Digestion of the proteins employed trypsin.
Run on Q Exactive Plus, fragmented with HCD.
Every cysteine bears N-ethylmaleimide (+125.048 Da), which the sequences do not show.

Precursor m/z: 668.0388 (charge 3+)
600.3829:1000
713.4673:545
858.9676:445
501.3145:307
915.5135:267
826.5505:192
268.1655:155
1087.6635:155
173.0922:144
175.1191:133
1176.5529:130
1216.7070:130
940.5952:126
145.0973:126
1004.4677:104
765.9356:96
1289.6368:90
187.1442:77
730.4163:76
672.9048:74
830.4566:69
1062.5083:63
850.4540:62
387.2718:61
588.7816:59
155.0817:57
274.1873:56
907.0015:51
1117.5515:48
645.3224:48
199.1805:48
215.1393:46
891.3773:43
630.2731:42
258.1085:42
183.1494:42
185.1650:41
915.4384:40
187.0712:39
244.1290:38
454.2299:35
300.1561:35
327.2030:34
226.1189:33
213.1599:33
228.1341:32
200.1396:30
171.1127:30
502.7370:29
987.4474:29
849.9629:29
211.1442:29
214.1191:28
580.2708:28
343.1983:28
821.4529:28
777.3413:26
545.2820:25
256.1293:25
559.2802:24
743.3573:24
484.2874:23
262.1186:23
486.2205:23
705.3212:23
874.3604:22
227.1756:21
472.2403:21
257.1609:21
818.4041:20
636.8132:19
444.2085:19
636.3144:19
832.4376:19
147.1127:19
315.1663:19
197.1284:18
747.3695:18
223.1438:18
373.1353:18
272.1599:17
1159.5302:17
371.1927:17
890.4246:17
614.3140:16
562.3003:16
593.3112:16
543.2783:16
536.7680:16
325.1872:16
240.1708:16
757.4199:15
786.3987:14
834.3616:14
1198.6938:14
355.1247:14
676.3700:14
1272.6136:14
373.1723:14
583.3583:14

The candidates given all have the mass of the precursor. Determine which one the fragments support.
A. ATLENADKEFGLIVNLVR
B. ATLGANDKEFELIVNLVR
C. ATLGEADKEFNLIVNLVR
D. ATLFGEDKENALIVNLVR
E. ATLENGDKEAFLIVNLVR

Best fit: C
Compare the matched b and y ions: 14 for A, 16 for B, 27 for C, 14 for D and 14 for E.

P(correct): 99%
Matched peaks:
a(2)	145.0973
b(2)-18	155.0817
internal-LG	171.1127
b(2)	173.0922
y(1)	175.1191
internal-IV-28	185.1650
internal-GE	187.0712
internal-TL-28	187.1442
internal-TL-18	197.1284
internal-LI-28	199.1805
internal-NL-28	200.1396
internal-IV	213.1599
internal-VN	214.1191
internal-TL	215.1393
internal-LI	227.1756
internal-NL	228.1341
internal-DK	244.1290
y(2)-17	257.1609
internal-GEA	258.1085
internal-FN	262.1186
b(3)-18	268.1655
internal-TLG	272.1599
y(2)	274.1873
internal-LGE	300.1561
internal-ADK	315.1663
b(4)-18	325.1872
internal-IVN	327.2030
b(4)	343.1983
internal-LGEA	371.1927
internal-GEAD	373.1353
internal-DKE	373.1723
y(3)	387.2718
internal-EADK	444.2085
b(5)-18	454.2299
b(5)	472.2403
y(4)-17	484.2874
y(4)	501.3145
b(6)	543.2783
b(11)-17^2	580.2708
y(5)-17	583.3583
b(11)^2	588.7816
y(5)	600.3829
b(12)-18^2	636.3144
b(12)-17^2	636.8132
b(12)^2	645.3224
y(11)^2	672.9048
y(6)	713.4673
y(12)^2	730.4163
y(13)-17^2	757.4199
y(13)^2	765.9356
b(8)	786.3987
y(14)-18^2	821.4529
y(7)	826.5505
y(14)^2	830.4566
y(15)-18^2	849.9629
y(15)-17^2	850.4540
y(15)^2	858.9676
y(16)-17^2	907.0015
b(9)	915.4384
y(16)^2	915.5135
y(8)	940.5952
b(10)	1062.5083
y(9)	1087.6635
b(11)-17	1159.5302
b(11)	1176.5529
y(10)-18	1198.6938
y(10)	1216.7070
b(12)-17	1272.6136
b(12)	1289.6368